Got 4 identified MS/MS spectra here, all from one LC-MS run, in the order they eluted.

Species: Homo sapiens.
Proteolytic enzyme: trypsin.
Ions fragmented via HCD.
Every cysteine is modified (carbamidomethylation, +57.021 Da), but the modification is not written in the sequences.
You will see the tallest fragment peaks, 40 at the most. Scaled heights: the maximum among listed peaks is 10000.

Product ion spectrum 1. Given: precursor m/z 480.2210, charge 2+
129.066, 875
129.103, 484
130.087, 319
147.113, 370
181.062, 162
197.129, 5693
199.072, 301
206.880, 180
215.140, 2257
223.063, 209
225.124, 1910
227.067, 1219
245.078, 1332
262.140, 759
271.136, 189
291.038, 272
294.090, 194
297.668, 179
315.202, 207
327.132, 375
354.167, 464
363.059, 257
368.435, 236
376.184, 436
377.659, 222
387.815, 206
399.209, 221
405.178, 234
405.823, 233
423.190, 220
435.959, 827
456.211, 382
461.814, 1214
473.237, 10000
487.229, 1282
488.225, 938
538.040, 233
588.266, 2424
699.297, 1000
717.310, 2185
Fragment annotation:
m/z 147.11: y1
m/z 262.14: y2
m/z 376.18: y3
m/z 473.24: y4
m/z 588.27: y5
m/z 717.31: y6
m/z 129.10: y1-H2O
m/z 130.09: y1-NH3
m/z 456.21: y4-NH3
m/z 699.30: y6-H2O
m/z 225.12: b2-H2O
m/z 354.17: b3-H2O
m/z 215.14: a2
m/z 227.07: internal ED-H2O
m/z 245.08: internal ED
m/z 327.13: internal DPN
First choice: EIEDPNDK
Match probability: 0.99

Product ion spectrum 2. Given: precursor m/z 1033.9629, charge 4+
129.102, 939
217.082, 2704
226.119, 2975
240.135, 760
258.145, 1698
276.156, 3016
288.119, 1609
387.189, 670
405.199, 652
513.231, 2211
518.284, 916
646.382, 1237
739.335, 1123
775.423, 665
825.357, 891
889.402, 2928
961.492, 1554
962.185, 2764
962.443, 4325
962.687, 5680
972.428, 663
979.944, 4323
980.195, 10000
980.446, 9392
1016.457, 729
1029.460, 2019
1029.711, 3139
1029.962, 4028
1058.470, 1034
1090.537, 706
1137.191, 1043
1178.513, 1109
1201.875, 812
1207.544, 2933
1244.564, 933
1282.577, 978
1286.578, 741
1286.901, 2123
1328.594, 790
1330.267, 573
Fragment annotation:
m/z 276.16: y2
m/z 405.20: y3
m/z 518.28: y4
m/z 646.38: y5
m/z 775.42: y6
m/z 961.49: y8
m/z 1090.54: y9
m/z 739.34: y12(2+)
m/z 825.36: y14(2+)
m/z 889.40: y15(2+)
m/z 1207.54: y30(3+)
m/z 1282.58: y32(3+)
m/z 962.19: y32(4+)
m/z 979.94: y33(4+)
m/z 217.08: b2
m/z 288.12: b3
m/z 513.23: b5
m/z 1178.51: b20(2+)
m/z 1328.59: b23(2+)
m/z 1286.58: b33(3+)
m/z 129.10: y1-H2O
m/z 258.15: y2-H2O
m/z 387.19: y3-H2O
m/z 1029.46: p-H2O(4+)
m/z 1029.71: p-NH3(4+)
m/z 962.44: y32(4+) M+1
m/z 962.69: y32(4+) M+2
m/z 980.20: y33(4+) M+1
m/z 980.45: y33(4+) M+2
m/z 1029.96: p-NH3(4+) M+1
First choice: TDAPQPDVKEEEEEKEEEKDKGDEEEEGEEKLEEK
Match probability: 0.90

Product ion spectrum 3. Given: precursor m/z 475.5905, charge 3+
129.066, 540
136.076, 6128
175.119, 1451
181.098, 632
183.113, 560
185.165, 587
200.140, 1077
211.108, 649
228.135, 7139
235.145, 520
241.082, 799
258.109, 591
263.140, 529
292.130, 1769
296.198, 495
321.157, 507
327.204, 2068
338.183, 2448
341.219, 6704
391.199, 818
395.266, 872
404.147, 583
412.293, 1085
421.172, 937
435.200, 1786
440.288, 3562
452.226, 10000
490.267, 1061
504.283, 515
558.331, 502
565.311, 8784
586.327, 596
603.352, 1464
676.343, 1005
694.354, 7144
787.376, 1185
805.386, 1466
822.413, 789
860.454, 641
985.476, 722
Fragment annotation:
m/z 175.12: y1
m/z 338.18: y2
m/z 452.23: y3
m/z 565.31: y4
m/z 694.35: y5
m/z 822.41: y6
m/z 985.48: y7
m/z 228.14: b2
m/z 341.22: b3
m/z 440.29: b4
m/z 603.35: b5
m/z 860.45: b7
m/z 321.16: y2-NH3
m/z 435.20: y3-NH3
m/z 676.34: y5-H2O
m/z 805.39: y6-NH3
m/z 211.11: b2-NH3
m/z 586.33: b5-NH3
m/z 200.14: a2
m/z 412.29: a4
m/z 235.15: internal VY-CO
m/z 258.11: internal QE
m/z 263.14: internal VY
m/z 292.13: internal YQ
m/z 327.20: internal NIV
m/z 391.20: internal VYQ
m/z 421.17: internal YQE
m/z 490.27: internal NIVY
m/z 504.28: internal IVYQ
m/z 136.08: imm(Y)
First choice: INIVYQELNYR
Match probability: 0.99

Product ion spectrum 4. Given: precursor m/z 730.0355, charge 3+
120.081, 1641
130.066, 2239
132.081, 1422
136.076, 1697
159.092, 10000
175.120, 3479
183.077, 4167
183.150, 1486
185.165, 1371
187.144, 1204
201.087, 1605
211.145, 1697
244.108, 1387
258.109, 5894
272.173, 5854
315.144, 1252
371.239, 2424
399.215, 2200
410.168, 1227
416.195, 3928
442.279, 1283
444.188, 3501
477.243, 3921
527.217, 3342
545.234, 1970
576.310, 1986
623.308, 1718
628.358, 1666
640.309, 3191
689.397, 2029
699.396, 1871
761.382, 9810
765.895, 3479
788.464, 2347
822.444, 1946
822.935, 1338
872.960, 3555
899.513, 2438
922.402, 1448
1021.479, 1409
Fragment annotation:
m/z 175.12: y1
m/z 399.22: y3
m/z 761.38: y6
m/z 623.31: y11(2+)
m/z 765.90: y14(2+)
m/z 822.44: y15(2+)
m/z 872.96: y16(2+)
m/z 201.09: b2
m/z 258.11: b3
m/z 444.19: b4
m/z 545.23: b5
m/z 183.08: b2-H2O
m/z 640.31: b6-H2O
m/z 416.20: a4
m/z 183.15: internal LP-CO
m/z 211.15: internal LP
m/z 244.11: internal GW
m/z 315.14: internal AGW
m/z 159.09: imm(W)
First choice: [Acetyl]-SAGWTLATLGEQGLPHQSHR
Match probability: 0.90